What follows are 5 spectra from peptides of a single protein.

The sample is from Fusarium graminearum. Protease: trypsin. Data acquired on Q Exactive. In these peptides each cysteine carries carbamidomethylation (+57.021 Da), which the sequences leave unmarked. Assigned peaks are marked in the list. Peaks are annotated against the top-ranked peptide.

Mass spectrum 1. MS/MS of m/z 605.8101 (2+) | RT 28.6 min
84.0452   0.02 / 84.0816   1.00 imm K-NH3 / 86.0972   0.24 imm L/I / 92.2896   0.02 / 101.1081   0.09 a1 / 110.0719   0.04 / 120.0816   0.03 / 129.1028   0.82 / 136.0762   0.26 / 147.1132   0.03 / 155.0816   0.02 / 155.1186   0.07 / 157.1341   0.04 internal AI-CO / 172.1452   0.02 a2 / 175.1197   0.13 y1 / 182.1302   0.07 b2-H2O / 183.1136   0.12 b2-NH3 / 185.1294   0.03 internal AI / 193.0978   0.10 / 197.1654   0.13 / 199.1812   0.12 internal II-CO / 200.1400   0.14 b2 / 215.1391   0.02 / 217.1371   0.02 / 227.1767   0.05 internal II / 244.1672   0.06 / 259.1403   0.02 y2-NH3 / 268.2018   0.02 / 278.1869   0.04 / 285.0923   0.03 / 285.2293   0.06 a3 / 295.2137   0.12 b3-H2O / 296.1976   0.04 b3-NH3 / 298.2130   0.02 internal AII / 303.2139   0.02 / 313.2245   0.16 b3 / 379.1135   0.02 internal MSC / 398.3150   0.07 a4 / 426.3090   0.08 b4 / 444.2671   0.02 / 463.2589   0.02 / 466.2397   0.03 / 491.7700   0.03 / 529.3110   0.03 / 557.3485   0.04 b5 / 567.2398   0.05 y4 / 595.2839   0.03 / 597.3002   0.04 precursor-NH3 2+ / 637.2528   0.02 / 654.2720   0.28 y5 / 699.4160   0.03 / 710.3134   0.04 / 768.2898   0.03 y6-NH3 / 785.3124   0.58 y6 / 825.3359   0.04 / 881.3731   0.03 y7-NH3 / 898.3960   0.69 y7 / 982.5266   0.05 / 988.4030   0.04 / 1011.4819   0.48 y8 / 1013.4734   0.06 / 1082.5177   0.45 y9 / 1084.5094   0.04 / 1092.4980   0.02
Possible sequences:
  KAIIMSCMTR (confidence 0.99)

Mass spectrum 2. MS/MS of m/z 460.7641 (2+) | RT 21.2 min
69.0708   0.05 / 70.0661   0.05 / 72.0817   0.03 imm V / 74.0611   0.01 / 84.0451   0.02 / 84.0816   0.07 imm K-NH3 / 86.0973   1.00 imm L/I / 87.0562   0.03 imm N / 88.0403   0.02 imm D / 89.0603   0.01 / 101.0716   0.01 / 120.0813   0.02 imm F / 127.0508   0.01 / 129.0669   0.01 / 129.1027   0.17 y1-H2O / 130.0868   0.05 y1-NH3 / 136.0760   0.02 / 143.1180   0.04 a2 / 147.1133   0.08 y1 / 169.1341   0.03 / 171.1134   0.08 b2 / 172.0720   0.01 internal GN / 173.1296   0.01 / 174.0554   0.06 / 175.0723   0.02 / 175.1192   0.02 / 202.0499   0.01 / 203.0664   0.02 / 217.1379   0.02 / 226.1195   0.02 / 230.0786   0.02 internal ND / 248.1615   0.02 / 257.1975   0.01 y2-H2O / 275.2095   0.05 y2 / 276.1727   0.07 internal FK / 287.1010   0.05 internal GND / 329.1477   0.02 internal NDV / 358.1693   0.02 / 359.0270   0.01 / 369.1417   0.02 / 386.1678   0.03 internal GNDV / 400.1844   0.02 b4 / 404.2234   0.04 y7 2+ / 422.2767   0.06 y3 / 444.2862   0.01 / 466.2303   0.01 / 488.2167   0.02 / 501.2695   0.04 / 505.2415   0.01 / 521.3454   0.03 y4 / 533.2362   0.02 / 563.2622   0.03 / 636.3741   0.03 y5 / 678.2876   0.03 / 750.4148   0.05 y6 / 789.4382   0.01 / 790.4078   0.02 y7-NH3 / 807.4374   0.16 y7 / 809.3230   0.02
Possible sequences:
  IGNDVFKK (confidence 0.99)

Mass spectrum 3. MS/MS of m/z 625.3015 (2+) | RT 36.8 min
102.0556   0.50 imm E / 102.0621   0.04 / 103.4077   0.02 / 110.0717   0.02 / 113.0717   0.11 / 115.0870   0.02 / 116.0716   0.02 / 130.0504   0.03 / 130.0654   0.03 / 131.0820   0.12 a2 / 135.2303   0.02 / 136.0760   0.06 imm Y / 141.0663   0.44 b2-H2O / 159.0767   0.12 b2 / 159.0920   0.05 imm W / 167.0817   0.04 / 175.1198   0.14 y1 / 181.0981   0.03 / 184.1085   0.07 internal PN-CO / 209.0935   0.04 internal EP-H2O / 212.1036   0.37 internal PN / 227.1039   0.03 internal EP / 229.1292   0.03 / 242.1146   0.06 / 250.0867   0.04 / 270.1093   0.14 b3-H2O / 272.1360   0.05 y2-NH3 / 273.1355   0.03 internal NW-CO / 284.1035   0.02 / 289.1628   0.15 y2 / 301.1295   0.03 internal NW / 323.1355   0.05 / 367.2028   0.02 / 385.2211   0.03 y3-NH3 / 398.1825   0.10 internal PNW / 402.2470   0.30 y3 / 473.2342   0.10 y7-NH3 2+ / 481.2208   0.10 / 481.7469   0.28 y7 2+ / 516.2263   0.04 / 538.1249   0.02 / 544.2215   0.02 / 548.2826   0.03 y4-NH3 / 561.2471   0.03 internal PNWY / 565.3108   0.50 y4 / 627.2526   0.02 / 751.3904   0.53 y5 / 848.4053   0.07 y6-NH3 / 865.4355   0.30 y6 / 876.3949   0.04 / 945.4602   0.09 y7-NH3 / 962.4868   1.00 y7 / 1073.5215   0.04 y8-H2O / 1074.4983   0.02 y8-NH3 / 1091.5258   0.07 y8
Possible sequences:
  GTEPNWYLNR (confidence 0.99)

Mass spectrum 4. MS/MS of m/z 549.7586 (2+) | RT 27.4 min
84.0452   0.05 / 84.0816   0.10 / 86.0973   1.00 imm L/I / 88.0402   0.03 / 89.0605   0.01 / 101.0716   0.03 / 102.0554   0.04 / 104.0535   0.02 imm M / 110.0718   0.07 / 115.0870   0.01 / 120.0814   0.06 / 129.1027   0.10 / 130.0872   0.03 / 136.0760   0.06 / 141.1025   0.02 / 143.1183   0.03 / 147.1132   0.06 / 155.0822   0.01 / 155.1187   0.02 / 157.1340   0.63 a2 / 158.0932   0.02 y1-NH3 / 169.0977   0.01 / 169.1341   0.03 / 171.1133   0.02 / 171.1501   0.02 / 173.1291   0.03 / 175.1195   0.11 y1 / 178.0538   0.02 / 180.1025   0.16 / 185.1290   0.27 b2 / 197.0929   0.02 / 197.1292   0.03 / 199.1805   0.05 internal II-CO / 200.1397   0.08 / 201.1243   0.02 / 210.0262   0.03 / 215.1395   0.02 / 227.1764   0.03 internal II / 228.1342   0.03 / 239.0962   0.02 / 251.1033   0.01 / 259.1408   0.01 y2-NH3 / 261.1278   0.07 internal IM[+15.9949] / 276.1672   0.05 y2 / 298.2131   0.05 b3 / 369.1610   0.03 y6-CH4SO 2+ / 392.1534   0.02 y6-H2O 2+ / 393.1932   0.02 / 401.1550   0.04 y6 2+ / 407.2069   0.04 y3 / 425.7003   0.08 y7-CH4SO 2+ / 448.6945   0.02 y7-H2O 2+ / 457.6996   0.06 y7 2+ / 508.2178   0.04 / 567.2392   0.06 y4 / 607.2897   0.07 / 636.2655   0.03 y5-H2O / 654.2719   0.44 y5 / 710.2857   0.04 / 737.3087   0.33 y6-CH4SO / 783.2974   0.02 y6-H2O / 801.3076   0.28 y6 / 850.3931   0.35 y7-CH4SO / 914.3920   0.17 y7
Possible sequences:
  AIIM[+15.9949]SCMTR (confidence 0.99)

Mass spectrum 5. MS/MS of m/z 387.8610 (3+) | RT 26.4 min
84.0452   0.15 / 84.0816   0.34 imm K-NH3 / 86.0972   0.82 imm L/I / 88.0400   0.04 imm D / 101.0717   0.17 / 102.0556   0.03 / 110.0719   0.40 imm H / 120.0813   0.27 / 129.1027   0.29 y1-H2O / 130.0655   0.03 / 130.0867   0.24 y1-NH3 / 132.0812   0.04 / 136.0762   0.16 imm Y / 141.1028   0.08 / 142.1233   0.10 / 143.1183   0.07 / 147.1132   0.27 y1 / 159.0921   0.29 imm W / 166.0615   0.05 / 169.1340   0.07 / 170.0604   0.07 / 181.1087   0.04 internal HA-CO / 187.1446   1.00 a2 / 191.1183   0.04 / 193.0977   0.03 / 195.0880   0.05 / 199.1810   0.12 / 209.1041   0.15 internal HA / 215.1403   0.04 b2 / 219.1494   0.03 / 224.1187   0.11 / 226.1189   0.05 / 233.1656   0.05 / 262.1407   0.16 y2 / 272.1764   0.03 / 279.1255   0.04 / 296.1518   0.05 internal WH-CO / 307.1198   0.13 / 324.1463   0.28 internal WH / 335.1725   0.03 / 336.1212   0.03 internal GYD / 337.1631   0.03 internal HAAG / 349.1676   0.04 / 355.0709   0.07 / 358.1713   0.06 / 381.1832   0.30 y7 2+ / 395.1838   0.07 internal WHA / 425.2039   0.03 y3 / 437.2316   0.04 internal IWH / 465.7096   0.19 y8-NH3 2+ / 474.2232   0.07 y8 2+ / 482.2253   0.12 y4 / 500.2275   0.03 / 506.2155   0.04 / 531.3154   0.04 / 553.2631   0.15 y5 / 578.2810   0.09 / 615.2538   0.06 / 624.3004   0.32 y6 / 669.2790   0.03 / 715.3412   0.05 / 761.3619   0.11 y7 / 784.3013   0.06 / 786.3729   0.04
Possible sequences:
  TIWHAAGYDK (confidence 0.99)

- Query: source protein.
  Sterol-4-alpha-carboxylate 3-dehydrogenase ERG26, decarboxylating (FUG_LOCUS257675, A0A4U9EP75, Gibberella zeae).

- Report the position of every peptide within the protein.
  IGNDVFKK (136-143), TIWHAAGYDK (319-328), GTEPNWYLNR (329-338), KAIIMSCMTR (364-373), AIIMSCMTR (365-373).

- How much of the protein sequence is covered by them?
  Sequence coverage: 38/416 residues, 9%.